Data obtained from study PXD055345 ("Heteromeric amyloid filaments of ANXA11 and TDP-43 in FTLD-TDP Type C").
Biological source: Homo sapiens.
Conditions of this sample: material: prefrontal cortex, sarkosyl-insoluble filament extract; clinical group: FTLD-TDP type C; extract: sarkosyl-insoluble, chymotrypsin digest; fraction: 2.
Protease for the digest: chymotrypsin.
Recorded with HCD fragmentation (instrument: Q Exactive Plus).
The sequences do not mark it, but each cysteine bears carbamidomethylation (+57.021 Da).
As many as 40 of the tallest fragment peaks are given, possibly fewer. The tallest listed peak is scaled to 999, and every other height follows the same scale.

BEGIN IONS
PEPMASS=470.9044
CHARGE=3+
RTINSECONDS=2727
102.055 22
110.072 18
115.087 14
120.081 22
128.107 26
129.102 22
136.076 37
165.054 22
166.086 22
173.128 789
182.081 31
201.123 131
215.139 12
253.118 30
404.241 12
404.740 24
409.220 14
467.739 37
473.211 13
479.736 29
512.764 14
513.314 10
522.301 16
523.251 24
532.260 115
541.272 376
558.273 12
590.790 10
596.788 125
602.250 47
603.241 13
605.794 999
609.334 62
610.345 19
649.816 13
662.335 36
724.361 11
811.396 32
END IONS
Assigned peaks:
605.794	y11(2+)
173.128	a2
541.272	y10(2+)
201.123	b2
596.788	y11-H2O(2+)
609.334	y5
662.335	y12(2+)
811.396	y7
253.118	y2
120.081	F immonium
166.086	y1
102.055	E immonium
522.301	y4
409.220	y3
512.764	y9(2+)
724.361	y6
Best candidate: SLEGGRSDSLRSF
Match confidence: confident
Runners-up: nothing close
Modifications: none
Theoretical neutral mass: 1409.6899 Da
Species: Homo sapiens
Precursor neutral mass: 1409.691 Da
Stretches of unproven order: G5-R6